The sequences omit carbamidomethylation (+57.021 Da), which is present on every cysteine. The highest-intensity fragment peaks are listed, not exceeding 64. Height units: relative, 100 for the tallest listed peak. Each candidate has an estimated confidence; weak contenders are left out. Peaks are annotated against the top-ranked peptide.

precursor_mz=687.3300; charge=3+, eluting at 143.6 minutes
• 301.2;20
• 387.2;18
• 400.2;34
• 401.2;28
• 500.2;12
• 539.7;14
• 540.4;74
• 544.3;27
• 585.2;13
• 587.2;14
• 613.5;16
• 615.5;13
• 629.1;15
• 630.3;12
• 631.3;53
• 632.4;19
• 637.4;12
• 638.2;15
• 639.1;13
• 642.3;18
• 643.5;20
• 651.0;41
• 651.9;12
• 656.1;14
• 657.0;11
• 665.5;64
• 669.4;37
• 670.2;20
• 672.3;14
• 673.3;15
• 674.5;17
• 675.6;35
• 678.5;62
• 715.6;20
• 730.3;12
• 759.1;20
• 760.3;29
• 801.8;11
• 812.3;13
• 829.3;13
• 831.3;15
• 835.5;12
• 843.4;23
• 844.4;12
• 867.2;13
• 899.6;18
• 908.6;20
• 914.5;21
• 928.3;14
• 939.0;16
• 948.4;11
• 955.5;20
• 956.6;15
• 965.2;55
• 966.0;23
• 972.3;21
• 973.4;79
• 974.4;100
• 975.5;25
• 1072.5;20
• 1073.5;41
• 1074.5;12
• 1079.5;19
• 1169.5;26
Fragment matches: y5+ = 544.3, y6+ = 631.3, y7+ = 760.3, y8+ = 831.3, b4+ = 387.2, b7+ = 730.3, b8+ = 843.4, b9+ = 914.5, b12++ = 615.5, b13++ = 651.0, b18++ = 908.6, b19++ = 965.2, y6+ iso1 = 632.4, b8+ iso1 = 844.4
Best candidate: TALTPDMLAAEDAESPSDLL, probability 90%
Elemental formula: C87H142N20O35S
Precursor mass error: +0.7 ppm
Backbone bonds with an ion: 10 of 19
Protein match: FRAS1-related extracellular matrix protein 2 (FREM2, Q5SZK8)
Residues: 336-355
Organism: Homo sapiens
Order not shown by the fragments: T1-T4, P5-M7, A10-D12, P16-D18

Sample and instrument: The material is from Homo sapiens. Experimental condition: method: Orbitrap Fusion Lumos, chymotrypsin digest, CID. Cleaved with chymotrypsin. Acquired with CID fragmentation. Low-resolution MS/MS; allow 0.5 m/z on fragment masses.